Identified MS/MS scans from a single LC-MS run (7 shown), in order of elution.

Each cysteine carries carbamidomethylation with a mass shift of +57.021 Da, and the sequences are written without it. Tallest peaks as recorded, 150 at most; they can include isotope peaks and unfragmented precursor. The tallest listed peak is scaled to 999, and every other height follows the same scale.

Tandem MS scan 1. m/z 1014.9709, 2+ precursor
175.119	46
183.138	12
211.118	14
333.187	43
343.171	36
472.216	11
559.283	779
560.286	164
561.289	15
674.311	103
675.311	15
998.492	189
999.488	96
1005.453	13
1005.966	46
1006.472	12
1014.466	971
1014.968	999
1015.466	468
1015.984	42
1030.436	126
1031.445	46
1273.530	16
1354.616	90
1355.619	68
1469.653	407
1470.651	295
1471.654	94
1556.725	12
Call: ARDEAVLGADSGPDDPEASR selected as M+1 (prob. 0.90)
Bonds covered: 8 of 19
Explained peaks: y1 (175.12), b2-NH3 (211.12), y3 (333.19), b3 (343.17), b4 (472.22), y5 (559.28), y5 M+1 (560.29), y5 M+2 (561.29), y6 (674.31), y6 M+1 (675.31), b10 (998.49), b10 M+1 (999.49), parent-H2O++ (1005.45), parent-NH3++ (1005.97), parent-NH3++ M+1 (1006.47), parent++ (1014.47), parent++ M+1 (1014.97), parent++ M+2 (1015.47), y10 (1030.44), y10 M+1 (1031.45), y13 (1273.53), b14 (1354.62), b14 M+1 (1355.62), b15 (1469.65), b15 M+1 (1470.65), b15 M+2 (1471.65), y16 (1556.73)

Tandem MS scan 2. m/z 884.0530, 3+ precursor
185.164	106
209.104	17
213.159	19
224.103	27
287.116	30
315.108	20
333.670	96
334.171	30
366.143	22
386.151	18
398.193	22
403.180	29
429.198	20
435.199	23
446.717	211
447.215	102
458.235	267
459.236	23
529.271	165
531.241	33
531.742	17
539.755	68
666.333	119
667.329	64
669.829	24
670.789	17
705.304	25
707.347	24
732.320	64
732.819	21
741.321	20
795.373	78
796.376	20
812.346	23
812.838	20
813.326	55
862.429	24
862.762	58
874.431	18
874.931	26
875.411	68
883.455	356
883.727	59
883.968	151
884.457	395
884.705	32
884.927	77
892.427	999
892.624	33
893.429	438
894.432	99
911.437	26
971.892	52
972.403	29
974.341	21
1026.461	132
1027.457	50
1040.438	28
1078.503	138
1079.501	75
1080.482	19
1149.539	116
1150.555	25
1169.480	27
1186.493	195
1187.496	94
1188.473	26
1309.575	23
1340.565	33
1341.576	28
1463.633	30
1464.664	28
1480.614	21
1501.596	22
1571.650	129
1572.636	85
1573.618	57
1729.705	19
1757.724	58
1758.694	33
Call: LVNQDHGFDCPGCAWPEHAPGER selected as M+1 (prob. 0.99)
Bonds covered: 14 of 22
Explained peaks: a2 (185.16), int. HA (209.10), b2 (213.16), y6++ (333.67), y6++ M+1 (334.17), int. PGCA (386.15), y7++ (398.19), int. PEHA (435.20), y8++ (446.72), y8++ M+1 (447.22), y4 (458.24), y4 M+1 (459.24), y5 (529.27), y9-NH3++ (531.24), y9-NH3++ M+1 (531.74), y9++ (539.76), y6 (666.33), b12++ (670.79), b6 (707.35), y13++ (732.32), y13++ M+1 (732.82), y7 (795.37), y7 M+1 (796.38), y14++ (812.35), y8-NH3 (875.41), y8 (892.43), y8 M+1 (893.43), y8 M+2 (894.43), b8 (911.44), y17++ (971.89), b9 (1026.46), b9 M+1 (1027.46), y18++ (1040.44), y9 (1078.50), y9 M+1 (1079.50), y10 (1149.54), b10-NH3 (1169.48), b10 (1186.49), b10 M+1 (1187.50), y11 (1309.58), b12 (1340.57), b12 M+1 (1341.58), y13 (1463.63), b14 (1571.65), b15 (1757.72)

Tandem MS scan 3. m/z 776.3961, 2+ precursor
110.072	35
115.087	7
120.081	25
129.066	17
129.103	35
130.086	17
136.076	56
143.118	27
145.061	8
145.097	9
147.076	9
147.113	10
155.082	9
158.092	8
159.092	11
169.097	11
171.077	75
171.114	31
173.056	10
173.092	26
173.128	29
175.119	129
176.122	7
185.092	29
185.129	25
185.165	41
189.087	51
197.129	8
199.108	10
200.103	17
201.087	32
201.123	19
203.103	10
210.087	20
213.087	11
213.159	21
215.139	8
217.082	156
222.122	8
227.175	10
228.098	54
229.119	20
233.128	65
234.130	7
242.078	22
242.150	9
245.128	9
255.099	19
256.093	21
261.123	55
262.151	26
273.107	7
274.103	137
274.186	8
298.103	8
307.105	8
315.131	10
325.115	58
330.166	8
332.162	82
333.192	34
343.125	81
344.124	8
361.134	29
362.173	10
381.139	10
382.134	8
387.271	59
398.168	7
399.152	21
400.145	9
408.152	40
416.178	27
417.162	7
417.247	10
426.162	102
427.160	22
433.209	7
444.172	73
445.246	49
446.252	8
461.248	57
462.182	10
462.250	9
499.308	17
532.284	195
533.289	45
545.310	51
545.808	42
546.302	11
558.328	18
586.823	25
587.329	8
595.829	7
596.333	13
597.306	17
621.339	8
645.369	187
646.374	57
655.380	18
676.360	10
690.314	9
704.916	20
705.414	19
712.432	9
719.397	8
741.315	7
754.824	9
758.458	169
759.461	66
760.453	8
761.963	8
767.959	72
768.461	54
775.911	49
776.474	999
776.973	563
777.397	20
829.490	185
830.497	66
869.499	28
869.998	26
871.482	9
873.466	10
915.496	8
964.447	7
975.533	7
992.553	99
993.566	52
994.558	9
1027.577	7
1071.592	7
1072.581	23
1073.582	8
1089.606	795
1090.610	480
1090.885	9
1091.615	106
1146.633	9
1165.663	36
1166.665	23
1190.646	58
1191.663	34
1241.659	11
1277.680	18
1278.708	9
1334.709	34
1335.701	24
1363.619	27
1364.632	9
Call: TDGSTPYALIAQASR selected as M+1 (prob. 0.99)
Bonds covered: 13 of 14
Explained peaks: immonium Y (136.08), int. GS (145.06), y1-NH3 (158.09), int. TP-CO (171.11), int. DG (173.06), y1 (175.12), y1 M+1 (176.12), int. AL (185.13), a2 (189.09), int. TP (199.11), int. AQ (200.10), b2 (217.08), int. LI (227.18), int. PY-CO (233.13), int. PY-CO M+1 (234.13), y2-NH3 (245.13), b3-H2O (256.09), int. PY (261.12), y2 (262.15), b3 (274.10), int. PYA (332.16), y3 (333.19), b4-H2O (343.13), b4 (361.13), int. TPY (362.17), int. TPYA (433.21), b5-H2O (444.17), int. PYAL (445.25), int. PYAL M+1 (446.25), y4 (461.25), b5 (462.18), y4 M+1 (462.25), y5 (532.28), y5 M+1 (533.29), y10++ (545.31), y10++ M+1 (545.81), int. PYALI (558.33), y11-H2O++ (586.82), y11-H2O++ M+1 (587.33), y11++ (595.83), y11++ M+1 (596.33), y6 (645.37), y6 M+1 (646.37), y7 (758.46), y7 M+1 (759.46), y8 (829.49), y8 M+1 (830.50), y9-NH3 (975.53), y9 (992.55), y10-H2O (1071.59), y10-NH3 (1072.58), y10-NH3 M+1 (1073.58), y10 (1089.61), y10 M+1 (1090.61), y10 M+2 (1091.62), y11 (1190.65), y12 (1277.68), y13 (1334.71), y13 M+1 (1335.70)

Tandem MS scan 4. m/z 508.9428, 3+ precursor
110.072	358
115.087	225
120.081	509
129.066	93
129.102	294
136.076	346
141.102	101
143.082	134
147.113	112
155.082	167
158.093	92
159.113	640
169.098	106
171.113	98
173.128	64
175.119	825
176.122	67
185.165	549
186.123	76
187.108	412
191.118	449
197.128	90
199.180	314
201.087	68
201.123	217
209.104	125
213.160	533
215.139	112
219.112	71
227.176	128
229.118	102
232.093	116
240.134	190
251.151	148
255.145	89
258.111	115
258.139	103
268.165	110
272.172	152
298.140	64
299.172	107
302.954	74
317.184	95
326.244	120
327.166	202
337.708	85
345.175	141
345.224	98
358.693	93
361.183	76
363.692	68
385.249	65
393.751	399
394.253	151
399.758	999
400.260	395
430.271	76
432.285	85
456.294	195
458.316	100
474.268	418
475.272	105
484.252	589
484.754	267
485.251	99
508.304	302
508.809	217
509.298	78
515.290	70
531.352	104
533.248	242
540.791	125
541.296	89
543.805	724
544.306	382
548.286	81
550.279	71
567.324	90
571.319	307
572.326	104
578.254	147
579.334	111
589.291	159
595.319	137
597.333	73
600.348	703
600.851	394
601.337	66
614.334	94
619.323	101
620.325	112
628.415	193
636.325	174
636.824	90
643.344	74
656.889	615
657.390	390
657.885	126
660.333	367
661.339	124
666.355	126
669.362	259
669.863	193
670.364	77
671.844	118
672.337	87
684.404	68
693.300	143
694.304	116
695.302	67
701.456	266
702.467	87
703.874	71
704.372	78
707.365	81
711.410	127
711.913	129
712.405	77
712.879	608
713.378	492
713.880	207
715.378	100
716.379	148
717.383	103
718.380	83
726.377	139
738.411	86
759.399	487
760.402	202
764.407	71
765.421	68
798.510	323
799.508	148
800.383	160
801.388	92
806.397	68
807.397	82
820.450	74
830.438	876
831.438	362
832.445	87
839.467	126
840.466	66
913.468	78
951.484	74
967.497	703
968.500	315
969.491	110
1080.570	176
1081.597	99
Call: VSGSILHAVADLADR selected as M+1 (prob. 0.99)
Bonds covered: 12 of 14
Explained peaks: immonium H (110.07), y1-NH3 (158.09), a2 (159.11), b2-H2O (169.10), y1 (175.12), y1 M+1 (176.12), b2 (187.11), int. SGS (232.09), int. SGSI (345.18), y3 (361.18), y4 (474.27), y4 M+1 (475.27), y9++ (484.25), y9++ M+1 (484.75), y9++ M+2 (485.25), y10++ (540.79), y10++ M+1 (541.30), y5 (589.29), y11++ (597.33), y6 (660.33), y6 M+1 (661.34), b14-H2O++ (666.36), y13++ (669.36), y13++ M+1 (669.86), y13++ M+2 (670.36), y14-H2O++ (703.87), y14-NH3++ (704.37), y14++ (712.88), y14++ M+1 (713.38), y14++ M+2 (713.88), y7 (759.40), y7 M+1 (760.40), b8 (765.42), y8 (830.44), y8 M+1 (831.44), y8 M+2 (832.45), y9 (967.50), y9 M+1 (968.50), y10 (1080.57)

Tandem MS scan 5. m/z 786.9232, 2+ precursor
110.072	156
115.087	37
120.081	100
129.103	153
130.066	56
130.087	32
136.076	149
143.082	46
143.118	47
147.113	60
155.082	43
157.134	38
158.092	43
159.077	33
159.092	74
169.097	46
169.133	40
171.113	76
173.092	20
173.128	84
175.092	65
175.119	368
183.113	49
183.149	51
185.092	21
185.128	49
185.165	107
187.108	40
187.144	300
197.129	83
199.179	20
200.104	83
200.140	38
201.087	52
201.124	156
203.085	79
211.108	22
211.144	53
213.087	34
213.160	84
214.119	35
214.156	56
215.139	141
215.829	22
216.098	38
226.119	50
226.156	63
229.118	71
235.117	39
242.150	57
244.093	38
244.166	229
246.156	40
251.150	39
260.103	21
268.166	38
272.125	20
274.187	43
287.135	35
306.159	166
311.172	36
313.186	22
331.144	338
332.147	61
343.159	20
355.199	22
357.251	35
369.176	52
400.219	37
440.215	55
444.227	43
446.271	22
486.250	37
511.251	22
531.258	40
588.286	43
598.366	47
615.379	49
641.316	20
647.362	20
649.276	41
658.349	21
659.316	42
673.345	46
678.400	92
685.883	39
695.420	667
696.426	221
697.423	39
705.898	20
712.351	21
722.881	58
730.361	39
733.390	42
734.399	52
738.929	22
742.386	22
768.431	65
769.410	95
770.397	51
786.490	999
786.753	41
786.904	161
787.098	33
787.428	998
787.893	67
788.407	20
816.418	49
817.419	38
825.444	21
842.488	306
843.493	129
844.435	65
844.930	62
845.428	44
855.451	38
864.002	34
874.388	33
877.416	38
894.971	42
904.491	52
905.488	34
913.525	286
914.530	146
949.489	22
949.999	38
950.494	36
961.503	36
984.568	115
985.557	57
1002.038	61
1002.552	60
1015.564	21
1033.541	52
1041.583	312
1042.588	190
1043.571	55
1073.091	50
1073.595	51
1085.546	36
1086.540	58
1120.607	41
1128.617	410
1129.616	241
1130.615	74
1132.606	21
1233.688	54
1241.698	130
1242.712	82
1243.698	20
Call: MAQLSGAAFPPALAAR selected as M+1 (prob. 0.99)
Bonds covered: 11 of 15
Explained peaks: int. AA-CO (115.09), immonium F (120.08), int. AA (143.08), int. AL-CO (157.13), y1-NH3 (158.09), int. PA (169.10), int. LS-CO (173.13), a2 (175.09), y1 (175.12), int. LS-H2O (183.11), int. AL (185.13), int. AQ (200.10), int. LS (201.12), b2 (203.09), int. QL-CO (214.16), int. SGA (216.10), int. QL (242.15), y2 (246.16), int. SGAA (287.14), int. AQL (313.19), b3 (331.14), b3 M+1 (332.15), int. AQLS (400.22), b4 (444.23), b5 (531.26), b6 (588.29), y6 (598.37), b7 (659.32), y7-NH3 (678.40), y7 (695.42), y7 M+1 (696.43), y7 M+2 (697.42), b8-H2O (712.35), b8 (730.36), y8 (842.49), y8 M+1 (843.49), b9 (877.42), y9 (913.53), y9 M+1 (914.53), y10 (984.57), y11 (1041.58), y11 M+1 (1042.59), y12 (1128.62), y12 M+1 (1129.62), y12 M+2 (1130.62), y13 (1241.70), y13 M+1 (1242.71)

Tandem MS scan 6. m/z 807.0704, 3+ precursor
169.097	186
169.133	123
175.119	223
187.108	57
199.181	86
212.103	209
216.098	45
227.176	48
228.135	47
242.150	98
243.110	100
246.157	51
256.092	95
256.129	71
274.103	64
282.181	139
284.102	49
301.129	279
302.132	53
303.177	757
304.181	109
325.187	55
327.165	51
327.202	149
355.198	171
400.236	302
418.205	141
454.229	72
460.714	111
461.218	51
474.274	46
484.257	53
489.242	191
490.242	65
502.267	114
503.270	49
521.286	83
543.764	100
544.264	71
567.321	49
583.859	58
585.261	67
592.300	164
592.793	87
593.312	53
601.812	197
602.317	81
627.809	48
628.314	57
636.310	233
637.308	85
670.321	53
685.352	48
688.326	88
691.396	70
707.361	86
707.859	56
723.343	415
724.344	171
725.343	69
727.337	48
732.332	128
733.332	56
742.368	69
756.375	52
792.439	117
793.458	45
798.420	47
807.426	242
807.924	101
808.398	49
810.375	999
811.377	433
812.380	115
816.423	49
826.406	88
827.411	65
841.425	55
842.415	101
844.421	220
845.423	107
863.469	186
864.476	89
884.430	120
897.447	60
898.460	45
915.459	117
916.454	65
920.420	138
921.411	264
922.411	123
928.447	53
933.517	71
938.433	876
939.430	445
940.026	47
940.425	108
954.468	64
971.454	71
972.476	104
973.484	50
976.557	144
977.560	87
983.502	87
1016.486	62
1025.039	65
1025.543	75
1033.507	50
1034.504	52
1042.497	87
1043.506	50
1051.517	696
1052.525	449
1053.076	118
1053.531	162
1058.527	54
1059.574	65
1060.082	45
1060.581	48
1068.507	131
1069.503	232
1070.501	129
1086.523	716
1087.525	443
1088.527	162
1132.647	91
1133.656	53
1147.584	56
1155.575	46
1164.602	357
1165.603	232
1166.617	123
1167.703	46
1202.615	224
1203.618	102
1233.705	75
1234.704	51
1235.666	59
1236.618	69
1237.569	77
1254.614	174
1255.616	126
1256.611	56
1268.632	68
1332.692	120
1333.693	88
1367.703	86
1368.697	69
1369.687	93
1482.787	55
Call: TGPVFGEGVAGNPALIQSSFADGAR selected as M+1 (prob. 0.99)
Bonds covered: 19 of 24
Explained peaks: int. PA (169.10), y1 (175.12), int. LI-CO (199.18), int. NP (212.10), int. QS (216.10), int. LI (227.18), a3 (228.14), int. IQ (242.15), int. AGN (243.11), y2 (246.16), b3 (256.13), int. PAL (282.18), y3 (303.18), y3 M+1 (304.18), a4 (327.20), b4 (355.20), y4 (418.21), y9-H2O++ (460.71), y9-H2O++ M+1 (461.22), a5 (474.27), b5-H2O (484.26), y5 (489.24), y5 M+1 (490.24), b5 (502.27), b5 M+1 (503.27), y6 (636.31), y6 M+1 (637.31), b7-H2O (670.32), b7 (688.33), y7 (723.34), y7 M+1 (724.34), y7 M+2 (725.34), b8-H2O (727.34), y8 (810.38), y8 M+1 (811.38), y8 M+2 (812.38), a9 (816.42), b9-H2O (826.41), b9-H2O M+1 (827.41), b9 (844.42), b9 M+1 (845.42), b10-H2O (897.45), b10 (915.46), b10 M+1 (916.45), y9-H2O (920.42), y9-NH3 (921.41), y9-NH3 M+1 (922.41), y9 (938.43), y9 M+1 (939.43), y9 M+2 (940.43), b11-H2O (954.47), b11 (972.48), b11 M+1 (973.48), y10-H2O (1033.51), y10-H2O M+1 (1034.50), y10 (1051.52), y10 M+1 (1052.53), y10 M+2 (1053.53), a12 (1058.53), b12-H2O (1068.51), b12-NH3 (1069.50), b12-NH3 M+1 (1070.50), b12 (1086.52), b12 M+1 (1087.53), b12 M+2 (1088.53), y11-NH3 (1147.58), y11 (1164.60), y11 M+1 (1165.60), b14 (1254.61), b14 M+1 (1255.62), b14 M+2 (1256.61), y13 (1332.69), y13 M+1 (1333.69), b15 (1367.70), b15 M+1 (1368.70)

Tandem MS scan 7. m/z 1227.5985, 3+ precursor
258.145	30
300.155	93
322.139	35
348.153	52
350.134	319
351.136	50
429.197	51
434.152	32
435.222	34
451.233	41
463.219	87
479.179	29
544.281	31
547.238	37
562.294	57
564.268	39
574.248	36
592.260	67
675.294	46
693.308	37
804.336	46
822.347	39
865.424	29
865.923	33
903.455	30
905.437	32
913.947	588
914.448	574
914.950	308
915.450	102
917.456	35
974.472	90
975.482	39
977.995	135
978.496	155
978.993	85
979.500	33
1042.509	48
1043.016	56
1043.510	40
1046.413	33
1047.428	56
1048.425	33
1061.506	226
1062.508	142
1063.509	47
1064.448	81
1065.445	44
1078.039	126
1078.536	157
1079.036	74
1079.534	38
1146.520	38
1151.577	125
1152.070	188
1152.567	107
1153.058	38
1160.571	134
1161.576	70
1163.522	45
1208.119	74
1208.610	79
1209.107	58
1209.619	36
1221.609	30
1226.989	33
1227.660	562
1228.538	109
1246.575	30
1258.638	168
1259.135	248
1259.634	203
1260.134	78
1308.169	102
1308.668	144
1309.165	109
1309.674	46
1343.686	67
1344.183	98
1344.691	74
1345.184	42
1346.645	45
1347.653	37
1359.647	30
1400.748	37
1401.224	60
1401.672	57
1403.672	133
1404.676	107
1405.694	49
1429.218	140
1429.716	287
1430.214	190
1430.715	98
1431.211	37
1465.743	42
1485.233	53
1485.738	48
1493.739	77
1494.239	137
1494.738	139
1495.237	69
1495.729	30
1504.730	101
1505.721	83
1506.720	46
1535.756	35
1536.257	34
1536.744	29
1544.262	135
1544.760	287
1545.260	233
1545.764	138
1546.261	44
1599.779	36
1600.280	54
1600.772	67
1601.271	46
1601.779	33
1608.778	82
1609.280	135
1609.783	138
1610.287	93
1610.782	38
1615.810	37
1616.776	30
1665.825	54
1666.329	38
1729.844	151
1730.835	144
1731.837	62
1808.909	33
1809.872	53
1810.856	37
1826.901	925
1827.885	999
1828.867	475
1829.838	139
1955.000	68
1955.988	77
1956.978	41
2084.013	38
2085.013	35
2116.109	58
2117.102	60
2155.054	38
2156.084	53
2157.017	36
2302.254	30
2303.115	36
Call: YGELETEGNAVTLFAEKPPQTGWVSGGYFVFER selected as M+2 (prob. 0.99)
Bonds covered: 23 of 32
Explained peaks: int. EK (258.15), int. GEL (300.16), a3 (322.14), int. FAE (348.15), b3 (350.13), b3 M+1 (351.14), int. GELE (429.20), a4 (435.22), y3 (451.23), b4 (463.22), a5 (564.27), b5-H2O (574.25), b5 (592.26), b6-H2O (675.29), b6 (693.31), b7-H2O (804.34), b7 (822.35), y15++ (865.42), y15++ M+1 (865.92), y16-NH3++ (905.44), y16++ (913.95), y16++ M+1 (914.45), y16++ M+2 (914.95), y16++ M+3 (915.45), y7 (917.46), y8 (974.47), y8 M+1 (975.48), y17++ (978.00), y17++ M+1 (978.50), y17++ M+2 (978.99), y17++ M+3 (979.50), y18++ (1042.51), y18++ M+1 (1043.02), y18++ M+2 (1043.51), b10-NH3 (1047.43), b10-NH3 M+1 (1048.43), y9 (1061.51), y9 M+1 (1062.51), y9 M+2 (1063.51), b10 (1064.45), b10 M+1 (1065.45), y19++ (1078.04), y19++ M+1 (1078.54), y19++ M+2 (1079.04), y19++ M+3 (1079.53), y20++ (1151.58), y20++ M+1 (1152.07), y20++ M+2 (1152.57), y20++ M+3 (1153.06), y10 (1160.57), y10 M+1 (1161.58), b11 (1163.52), y21++ (1208.12), b12-H2O (1246.58), y22++ (1258.64), y22++ M+1 (1259.14), y22++ M+2 (1259.63), y22++ M+3 (1260.13), y23++ (1308.17), y23++ M+1 (1308.67), y23++ M+2 (1309.17), y23++ M+3 (1309.67), y24++ (1343.69), y24++ M+1 (1344.18), y24++ M+2 (1344.69), y24++ M+3 (1345.18), y11 (1346.65), y11 M+1 (1347.65), b13-H2O (1359.65), b27-NH3++ (1401.67), y12 (1403.67), y12 M+1 (1404.68), y26++ (1429.22), y26++ M+1 (1429.72), y26++ M+2 (1430.21), y26++ M+3 (1430.72), y27-NH3++ (1485.23), y27-NH3++ M+1 (1485.74), y27++ (1493.74), y27++ M+1 (1494.24), y27++ M+2 (1494.74), y27++ M+3 (1495.24), y13 (1504.73), y13 M+1 (1505.72), y13 M+2 (1506.72), y28-NH3++ (1535.76), y28-NH3++ M+1 (1536.26), y28++ (1544.26), y28++ M+1 (1544.76), y28++ M+2 (1545.26), y28++ M+3 (1545.76), y29-H2O++ (1599.78), y29-H2O++ M+1 (1600.28), y29-H2O++ M+2 (1600.77), y29-H2O++ M+3 (1601.27), y29++ (1608.78), y29++ M+1 (1609.28), y29++ M+2 (1609.78), y29++ M+3 (1610.29), y15 (1729.84), y15 M+1 (1730.84), y15 M+2 (1731.84), y16-H2O (1808.91), y16-NH3 (1809.87), y16 (1826.90), y17 (1955.00), y17 M+1 (1955.99), y17 M+2 (1956.98), y18 (2084.01), y18 M+1 (2085.01), y19 (2155.05), b20-H2O (2157.02)

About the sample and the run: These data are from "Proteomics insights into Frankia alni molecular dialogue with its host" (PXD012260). Source species: Frankia alni ACN14a. Sample details: strain: ACN14a. The protease used was trypsin. What were the spectra measured on? Q Exactive.